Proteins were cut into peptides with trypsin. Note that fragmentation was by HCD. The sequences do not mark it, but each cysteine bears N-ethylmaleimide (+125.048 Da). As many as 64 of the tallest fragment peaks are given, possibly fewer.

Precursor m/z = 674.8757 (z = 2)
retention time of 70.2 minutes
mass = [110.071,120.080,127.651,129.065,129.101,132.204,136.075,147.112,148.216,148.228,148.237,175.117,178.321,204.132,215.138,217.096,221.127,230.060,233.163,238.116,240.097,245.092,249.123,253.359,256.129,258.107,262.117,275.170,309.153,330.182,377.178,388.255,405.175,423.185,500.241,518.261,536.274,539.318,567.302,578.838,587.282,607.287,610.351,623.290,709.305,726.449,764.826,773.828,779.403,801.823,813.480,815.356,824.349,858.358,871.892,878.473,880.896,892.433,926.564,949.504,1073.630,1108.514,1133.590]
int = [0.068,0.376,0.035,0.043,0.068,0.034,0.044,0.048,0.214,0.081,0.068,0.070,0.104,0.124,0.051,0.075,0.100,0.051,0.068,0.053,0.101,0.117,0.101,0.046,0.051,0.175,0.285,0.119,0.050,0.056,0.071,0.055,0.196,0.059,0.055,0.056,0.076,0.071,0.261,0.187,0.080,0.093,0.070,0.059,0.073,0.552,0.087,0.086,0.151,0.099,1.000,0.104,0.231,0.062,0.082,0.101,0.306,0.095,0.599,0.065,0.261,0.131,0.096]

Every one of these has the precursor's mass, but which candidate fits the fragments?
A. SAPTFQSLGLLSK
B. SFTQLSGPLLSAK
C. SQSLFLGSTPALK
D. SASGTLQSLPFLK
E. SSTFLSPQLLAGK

Option E, SSTFLSPQLLAGK. The number of matched b and y ions is 2 for A, 1 for B, 1 for C, 1 for D and 10 for E.

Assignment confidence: 0.99
Ion assignments:
147.112 → y1+
204.132 → y2+
275.170 → y3+
388.255 → y4+
726.449 → y7+
813.480 → y8+
926.564 → y9+
1073.630 → y10+
423.185 → b4+
536.274 → b5+
129.101 → y1-H2O+
578.838 → y11-H2O++
258.107 → b3-H2O+
405.175 → b4-H2O+
518.261 → b5-H2O+
129.065 → int(AG)
221.127 → int(TF-CO)
249.123 → int(TF)
120.080 → imm F